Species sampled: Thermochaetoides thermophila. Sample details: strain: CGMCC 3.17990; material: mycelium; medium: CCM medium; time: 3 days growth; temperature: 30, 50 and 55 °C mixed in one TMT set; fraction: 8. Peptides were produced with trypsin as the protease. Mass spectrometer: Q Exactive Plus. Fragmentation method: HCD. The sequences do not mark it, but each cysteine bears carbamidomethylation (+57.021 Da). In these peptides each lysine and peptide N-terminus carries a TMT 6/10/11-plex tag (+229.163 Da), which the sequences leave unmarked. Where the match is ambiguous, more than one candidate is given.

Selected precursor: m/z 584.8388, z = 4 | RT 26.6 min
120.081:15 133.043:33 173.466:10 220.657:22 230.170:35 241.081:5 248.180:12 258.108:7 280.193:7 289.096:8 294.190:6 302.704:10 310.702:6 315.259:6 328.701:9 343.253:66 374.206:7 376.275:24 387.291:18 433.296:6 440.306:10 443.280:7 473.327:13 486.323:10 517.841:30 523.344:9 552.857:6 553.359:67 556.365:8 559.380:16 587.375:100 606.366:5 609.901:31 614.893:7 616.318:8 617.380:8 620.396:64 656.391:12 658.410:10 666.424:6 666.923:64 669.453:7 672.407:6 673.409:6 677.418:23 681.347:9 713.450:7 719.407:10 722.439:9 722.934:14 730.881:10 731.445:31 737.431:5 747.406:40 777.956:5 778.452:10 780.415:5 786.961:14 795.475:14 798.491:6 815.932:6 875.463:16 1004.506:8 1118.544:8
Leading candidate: unidentified
Neutral mass: 2335.326 Da